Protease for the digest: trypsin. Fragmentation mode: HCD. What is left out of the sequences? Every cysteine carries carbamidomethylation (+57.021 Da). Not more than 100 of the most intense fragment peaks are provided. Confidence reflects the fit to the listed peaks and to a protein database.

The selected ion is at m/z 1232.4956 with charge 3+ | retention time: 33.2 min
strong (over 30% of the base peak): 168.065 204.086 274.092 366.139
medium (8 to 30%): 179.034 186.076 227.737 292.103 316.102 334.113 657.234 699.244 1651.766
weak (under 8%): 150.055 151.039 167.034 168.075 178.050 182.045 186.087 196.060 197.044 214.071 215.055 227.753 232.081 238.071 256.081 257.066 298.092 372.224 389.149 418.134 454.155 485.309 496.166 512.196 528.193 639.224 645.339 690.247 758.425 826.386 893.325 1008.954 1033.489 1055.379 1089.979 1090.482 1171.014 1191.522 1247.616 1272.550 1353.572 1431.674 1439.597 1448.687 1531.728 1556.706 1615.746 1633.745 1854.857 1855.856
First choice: NSTLCDLCIGPAK, glycosylated (about 2247 Da of glycan, composition uncertain)
Probability: 0.90
Competing matches: nothing close
Precursor neutral mass: 3694.465 Da
Assignments: 168.07 is ox HexNAc-2H2O, 186.08 is ox HexNAc-H2O, 204.09 is ox HexNAc, 274.09 is ox NeuAc-H2O, 292.10 is ox NeuAc, 366.14 is ox HexHexNAc, 372.22 is y4, 389.15 is internal LCD, 485.31 is y5, 512.20 is ox HexHexNAcFuc, 528.19 is ox Hex2HexNAc, 645.34 is y6, 657.23 is ox HexHexNAcNeuAc, 758.43 is y7, 826.39 is Y1^2, 1008.95 is Y3^2, 1033.49 is y9, 1089.98 is Y4^2, 1090.48 is Y4^2 isotope, 1171.01 is Y5^2, 1247.62 is y11, 1448.69 is Y0, 1651.77 is Y1, 1854.86 is Y2, 1855.86 is Y2 isotope